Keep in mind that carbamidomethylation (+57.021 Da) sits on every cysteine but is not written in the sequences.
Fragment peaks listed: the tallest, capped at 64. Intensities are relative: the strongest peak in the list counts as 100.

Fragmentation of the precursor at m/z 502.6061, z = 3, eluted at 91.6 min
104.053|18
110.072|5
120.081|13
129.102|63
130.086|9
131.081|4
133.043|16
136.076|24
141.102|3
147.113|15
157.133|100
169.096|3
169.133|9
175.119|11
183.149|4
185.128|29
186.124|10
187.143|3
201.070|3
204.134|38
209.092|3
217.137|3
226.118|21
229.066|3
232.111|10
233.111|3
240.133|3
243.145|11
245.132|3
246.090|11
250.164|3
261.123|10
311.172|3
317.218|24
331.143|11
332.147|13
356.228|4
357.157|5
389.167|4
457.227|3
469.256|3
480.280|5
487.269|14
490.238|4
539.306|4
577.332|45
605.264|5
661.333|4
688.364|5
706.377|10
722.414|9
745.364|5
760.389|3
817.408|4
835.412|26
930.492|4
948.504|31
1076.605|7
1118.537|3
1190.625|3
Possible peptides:
#1 ALMNKLEEPYLGK - 0.99
Modifications: none | Chemical formula: C68H112N16O20S | Theoretical neutral mass: 1504.7960 Da | Precursor mass error: +0.3 ppm | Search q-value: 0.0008 | Precursor neutral mass: 1504.796 Da | Order not fixed by the main ion series: A1-L2
Peaks accounted for: 157.133 = a2 | 129.102 = y1-H2O | 577.332 = y5 | 204.134 = y2 | 948.504 = y8 | 185.128 = b2 | 835.412 = y7 | 317.218 = y3 | 136.076 = Y immonium | 104.053 = M immonium | 147.113 = y1 | 487.269 = LMNK internal | 246.090 = MN internal | 243.145 = NK internal | 706.377 = y6 | 186.124 = y2-H2O | 261.123 = PY internal | 130.086 = y1-NH3 | 1076.605 = y9 | 480.280 = y4 | 688.364 = y6-H2O | 356.228 = NKL internal | 930.492 = y8-H2O | 817.408 = y7-H2O | 245.132 = LM internal | 1190.625 = y10 | 217.137 = LM-CO internal

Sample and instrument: Protein digestion was performed with trypsin. The mass spectrometer was Q Exactive Plus.